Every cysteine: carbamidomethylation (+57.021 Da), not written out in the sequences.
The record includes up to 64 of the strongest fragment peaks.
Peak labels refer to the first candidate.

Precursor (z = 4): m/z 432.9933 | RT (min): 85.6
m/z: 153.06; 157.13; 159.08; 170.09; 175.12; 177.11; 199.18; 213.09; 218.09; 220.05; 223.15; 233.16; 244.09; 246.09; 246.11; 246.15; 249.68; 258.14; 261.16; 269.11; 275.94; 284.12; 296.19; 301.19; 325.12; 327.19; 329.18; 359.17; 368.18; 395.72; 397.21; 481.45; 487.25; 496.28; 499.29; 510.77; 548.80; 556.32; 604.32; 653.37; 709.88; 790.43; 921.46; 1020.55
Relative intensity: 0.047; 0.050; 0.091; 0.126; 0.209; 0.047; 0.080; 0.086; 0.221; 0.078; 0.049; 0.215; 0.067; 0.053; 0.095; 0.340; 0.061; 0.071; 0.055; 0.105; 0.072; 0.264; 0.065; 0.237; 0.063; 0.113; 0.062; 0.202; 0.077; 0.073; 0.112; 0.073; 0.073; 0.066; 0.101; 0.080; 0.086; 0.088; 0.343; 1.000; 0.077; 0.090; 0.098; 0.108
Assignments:
ion	m/z
y1 +R	175.12
y4 +PIN	499.29
y5 +G	556.32
y6 +P	653.37
y6 2+	327.19
y7 +H	790.43
y7 2+	395.72
y8 +M	921.46
y9 +V	1020.55
y9 2+	510.77
a2	157.13
internal-PDA	284.12
internal-VMH	368.18
internal-PDAI	397.21
internal-PDAIV	496.28
Proposed sequence: LAKPDAIVMHPGPINR (confidence 90%)
Mods: none | Elemental formula: C77H129N23O20S | Explained intensity: 44% | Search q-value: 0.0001 | Protein match: Aspartate carbamoyltransferase catalytic subunit (pyrB, Q59653) | Location: 269-284

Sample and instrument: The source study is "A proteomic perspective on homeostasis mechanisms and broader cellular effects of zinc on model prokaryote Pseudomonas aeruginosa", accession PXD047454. The specimen is from Pseudomonas aeruginosa PAO1. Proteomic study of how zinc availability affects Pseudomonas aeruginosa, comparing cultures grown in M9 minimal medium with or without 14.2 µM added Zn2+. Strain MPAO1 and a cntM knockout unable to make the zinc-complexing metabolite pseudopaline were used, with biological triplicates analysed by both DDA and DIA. Sample conditions: material: cells; medium: M9 minimal medium; time: 16 h (mid-log phase). The protease used was trypsin. The mass spectrometer was Q Exactive.